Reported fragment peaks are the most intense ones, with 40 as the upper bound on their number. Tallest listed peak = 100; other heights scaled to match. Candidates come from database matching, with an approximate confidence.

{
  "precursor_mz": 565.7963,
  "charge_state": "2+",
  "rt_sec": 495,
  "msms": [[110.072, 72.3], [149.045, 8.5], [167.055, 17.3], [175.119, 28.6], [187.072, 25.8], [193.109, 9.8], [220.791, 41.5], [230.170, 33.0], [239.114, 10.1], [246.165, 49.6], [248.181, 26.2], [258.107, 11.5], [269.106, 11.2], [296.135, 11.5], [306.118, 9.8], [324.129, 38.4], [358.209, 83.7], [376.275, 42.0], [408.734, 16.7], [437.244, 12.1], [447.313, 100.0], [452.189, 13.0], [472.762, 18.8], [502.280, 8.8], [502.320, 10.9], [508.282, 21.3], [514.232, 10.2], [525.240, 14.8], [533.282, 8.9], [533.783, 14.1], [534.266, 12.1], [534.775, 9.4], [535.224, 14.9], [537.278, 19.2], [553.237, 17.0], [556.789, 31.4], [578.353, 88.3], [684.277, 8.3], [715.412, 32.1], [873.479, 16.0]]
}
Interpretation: DAAGTHMAK[+229.1629]
Confidence: 0.99
Precursor error: +2.4 ppm
Intensity explained: 67%
Bond coverage: 8 of 8
Source protein: siroheme decarboxylase (DQK91_13935, A0A6P1ZFW8)
Location: 88-96
Species: Oceanidesulfovibrio marinus
Observed mass: 1129.578 Da
Peak identities:
imm(H)	110.072
b2	187.072
whole tag	230.170
int(TH)	239.114
b3	258.107
int(HM)	269.106
int(GTH)	296.135
y4²⁺	358.209
y1	376.275
y5²⁺	408.734
y6²⁺	437.244
y2	447.313
y7²⁺	472.762
y8²⁺	508.282
a6	525.240
b6-H2O	535.224
b6	553.237
p-H2O²⁺	556.789
y3	578.353
b7	684.277
y4	715.412
y6	873.479

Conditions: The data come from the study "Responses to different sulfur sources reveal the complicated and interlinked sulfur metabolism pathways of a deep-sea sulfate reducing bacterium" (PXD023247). The specimen is from Oceanidesulfovibrio marinus. Sample conditions: run type: fraction series; strain: CS1; material: cells. Proteolytic enzyme: trypsin. Instrument: Q Exactive Plus (fragmentation by HCD).